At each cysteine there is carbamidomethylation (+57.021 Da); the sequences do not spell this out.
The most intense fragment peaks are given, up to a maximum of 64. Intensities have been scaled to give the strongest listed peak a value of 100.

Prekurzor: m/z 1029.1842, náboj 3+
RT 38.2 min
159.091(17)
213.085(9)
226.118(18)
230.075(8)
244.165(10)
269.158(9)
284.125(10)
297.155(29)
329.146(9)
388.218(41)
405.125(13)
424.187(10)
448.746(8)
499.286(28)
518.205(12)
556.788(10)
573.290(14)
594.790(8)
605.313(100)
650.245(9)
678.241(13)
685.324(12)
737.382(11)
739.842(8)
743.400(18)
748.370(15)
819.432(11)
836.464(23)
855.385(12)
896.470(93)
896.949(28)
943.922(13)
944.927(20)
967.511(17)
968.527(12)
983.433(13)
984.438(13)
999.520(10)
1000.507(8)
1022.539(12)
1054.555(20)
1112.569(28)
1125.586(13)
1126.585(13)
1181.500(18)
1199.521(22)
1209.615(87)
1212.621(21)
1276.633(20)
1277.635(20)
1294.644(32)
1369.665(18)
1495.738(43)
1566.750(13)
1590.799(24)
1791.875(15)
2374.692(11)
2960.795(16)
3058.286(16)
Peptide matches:
1. QVHTTGLVWNSAPGAAPDASASAPSAAAPSAPK, probability 90%
Molecular formula: C134H209N39O45 | Theoretical neutral mass: 3084.5265 Da | Explained intensity: 45% | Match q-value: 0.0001 | Species: Caenorhabditis elegans | Residues the ladder does not order: Q1-L7, N10-A12, P13-A15, P17-A19, P24-A28, P29-A31, P32-K33
Identified fragments: 159.091: imm W, 226.118: internal APG, 244.165: y2, 284.125: internal APD, 297.155: internal APGA, 448.746: y10²⁺, 499.286: y5, 737.382: b7, 748.370: y17²⁺, 819.432: b8-NH3, 836.464: b8, 896.470: y10, 967.511: y11, 1022.539: b9, 1054.555: y12, 1125.586: y13, 1126.585: y13 isotope, 1212.621: y14, 1276.633: b12-H2O, 1277.635: b12-NH3, 1294.644: b12, 1495.738: y17, 1566.750: y18, 1590.799: b16, 1791.875: y21

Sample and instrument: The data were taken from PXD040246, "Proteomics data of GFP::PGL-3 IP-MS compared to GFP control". Organism: Caenorhabditis elegans. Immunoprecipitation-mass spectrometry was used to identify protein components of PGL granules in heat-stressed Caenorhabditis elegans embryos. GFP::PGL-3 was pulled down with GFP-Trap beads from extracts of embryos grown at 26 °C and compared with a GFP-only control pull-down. Experimental condition: material: embryos; treatment: heat stress (26 °C); extract: GFP-Trap immunoprecipitation. Digestion: trypsin. The instrument was Orbitrap Exploris 480, and the fragmentation method was HCD.